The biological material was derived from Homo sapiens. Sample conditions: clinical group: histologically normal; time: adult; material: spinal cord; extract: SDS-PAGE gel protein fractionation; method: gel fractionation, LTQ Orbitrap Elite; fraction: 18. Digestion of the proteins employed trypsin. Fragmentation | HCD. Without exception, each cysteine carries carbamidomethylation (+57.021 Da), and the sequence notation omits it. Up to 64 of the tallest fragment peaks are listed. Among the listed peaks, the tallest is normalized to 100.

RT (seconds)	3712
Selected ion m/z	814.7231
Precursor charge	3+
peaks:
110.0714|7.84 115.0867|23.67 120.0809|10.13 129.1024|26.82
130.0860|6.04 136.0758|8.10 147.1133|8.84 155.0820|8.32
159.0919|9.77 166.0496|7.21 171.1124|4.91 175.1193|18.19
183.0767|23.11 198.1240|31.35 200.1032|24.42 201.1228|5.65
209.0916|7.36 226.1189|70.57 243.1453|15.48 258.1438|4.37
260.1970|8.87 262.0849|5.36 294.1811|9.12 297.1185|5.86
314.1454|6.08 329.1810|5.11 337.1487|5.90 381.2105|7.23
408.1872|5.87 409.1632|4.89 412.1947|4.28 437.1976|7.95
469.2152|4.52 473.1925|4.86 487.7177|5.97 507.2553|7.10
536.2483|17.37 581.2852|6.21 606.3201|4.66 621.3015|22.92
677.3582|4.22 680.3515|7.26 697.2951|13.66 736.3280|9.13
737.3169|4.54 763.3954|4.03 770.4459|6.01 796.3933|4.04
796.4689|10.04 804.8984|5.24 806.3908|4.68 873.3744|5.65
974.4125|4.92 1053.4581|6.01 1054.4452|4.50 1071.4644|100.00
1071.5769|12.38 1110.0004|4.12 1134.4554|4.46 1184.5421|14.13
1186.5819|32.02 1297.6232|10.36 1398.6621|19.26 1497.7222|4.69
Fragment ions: 110.0714: imm H, 159.0919: imm W, 175.1193: y1, 437.1976: y7(2+), 487.7177: y8(2+), 536.2483: y9(2+), 621.3015: y5, 736.3280: y6, 804.8984: y14-NH3(2+), 873.3744: y7
Top candidate: (+42.01)-AQWGSNMQVTLIPTHDSEVMR, fairly confident
Modified residues: acetylation on the N-terminus
Precursor mass error: +0.3 ppm
Matched intensity: 14%
Bond coverage: 6 of 20
Source protein: Microtubule-associated protein 1B (MAP1B, P46821)
Residues: 2410-2430
Taxon: Homo sapiens
Measured neutral mass: 2441.147 Da
Residues whose order the peaks leave open: A1-I12, S17-M20